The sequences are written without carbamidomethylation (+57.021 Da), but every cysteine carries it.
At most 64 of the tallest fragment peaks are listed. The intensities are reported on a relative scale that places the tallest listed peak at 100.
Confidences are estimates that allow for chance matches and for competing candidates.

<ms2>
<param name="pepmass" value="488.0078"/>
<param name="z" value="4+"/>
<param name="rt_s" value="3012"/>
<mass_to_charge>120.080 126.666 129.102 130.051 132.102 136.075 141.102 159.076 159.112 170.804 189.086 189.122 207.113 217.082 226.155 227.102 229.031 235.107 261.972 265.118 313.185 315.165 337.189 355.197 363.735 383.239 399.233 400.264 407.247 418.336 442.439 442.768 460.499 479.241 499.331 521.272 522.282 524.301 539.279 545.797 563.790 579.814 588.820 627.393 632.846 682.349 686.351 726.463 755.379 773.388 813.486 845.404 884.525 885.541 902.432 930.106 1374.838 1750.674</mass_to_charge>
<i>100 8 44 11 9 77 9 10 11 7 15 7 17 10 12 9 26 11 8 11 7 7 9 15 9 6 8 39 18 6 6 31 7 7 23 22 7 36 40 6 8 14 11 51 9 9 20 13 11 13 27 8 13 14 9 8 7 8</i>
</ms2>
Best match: KPEPSFSEYASVQVPRK
Match confidence: near certain, 99%
Calculated mass: 1948.0054 Da; Mass error: -1.7 ppm; Intensity explained: 76%; Bond coverage: 12 of 16; Protein: Tyrosine-protein phosphatase non-receptor type substrate 1 (SIRPA, P78324); Species: Homo sapiens; Precursor neutral mass: 1948.002 Da
Peaks accounted for:
mz,ion
120.080,imm. F
136.075,imm. Y
627.393,y5
129.102,y1-H2O
539.279,b5
400.264,y3
524.301,y9++
442.768,y8++
813.486,y7
499.331,y4
521.272,b5-H2O
686.351,b6
407.247,y7++
207.113,int(SF-CO)
189.086,int(SE-CO)
355.197,b3
579.814,y10-H2O++
884.525,y8
773.388,b7
726.463,y6
226.155,b2
235.107,int(SF)
588.820,y10++
755.379,b7-H2O
217.082,int(SE)
159.076,int(AS)
363.735,y6++
227.102,int(PE)
902.432,b8
337.189,b3-H2O
315.165,int(SVQ)
383.239,y3-NH3

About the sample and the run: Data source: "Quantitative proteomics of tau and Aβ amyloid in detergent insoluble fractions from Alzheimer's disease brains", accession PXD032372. Sample species: Homo sapiens. Conditions of this sample: material: frontal cortex; clinical group: Alzheimer's disease. The peptides come from proteins digested with Lys-N. Instrument: Orbitrap Eclipse, HCD.